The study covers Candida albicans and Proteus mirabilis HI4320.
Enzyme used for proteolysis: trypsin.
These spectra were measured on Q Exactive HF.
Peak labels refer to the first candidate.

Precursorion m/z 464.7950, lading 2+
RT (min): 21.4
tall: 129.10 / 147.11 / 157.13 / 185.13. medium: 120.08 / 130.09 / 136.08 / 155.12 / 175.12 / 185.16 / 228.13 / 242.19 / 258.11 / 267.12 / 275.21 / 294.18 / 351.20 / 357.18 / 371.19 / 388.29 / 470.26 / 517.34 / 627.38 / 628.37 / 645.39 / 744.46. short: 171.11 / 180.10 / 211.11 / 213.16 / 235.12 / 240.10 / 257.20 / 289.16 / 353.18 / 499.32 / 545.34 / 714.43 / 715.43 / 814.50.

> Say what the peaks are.
y1-H2O: 129.10
y1-NH3: 130.09
y1: 147.11
a2: 157.13
b2: 185.13
internal-LV-CO: 185.16
internal-LV: 213.16
internal-VQ: 228.13
internal-QE-H2O: 240.10
internal-LK: 242.19
y2-H2O: 257.20
internal-QE: 258.11
y2: 275.21
internal-VQE: 357.18
y3: 388.29
internal-LVQE: 470.26
y4: 517.34
y5-H2O: 627.38
y5-NH3: 628.37
y5: 645.39
y6: 744.46

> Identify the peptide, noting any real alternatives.
1. ALVQELKK, 99%

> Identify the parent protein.
Peptidase T (pepT, B4EVF6, Proteus mirabilis), residues 37 to 44.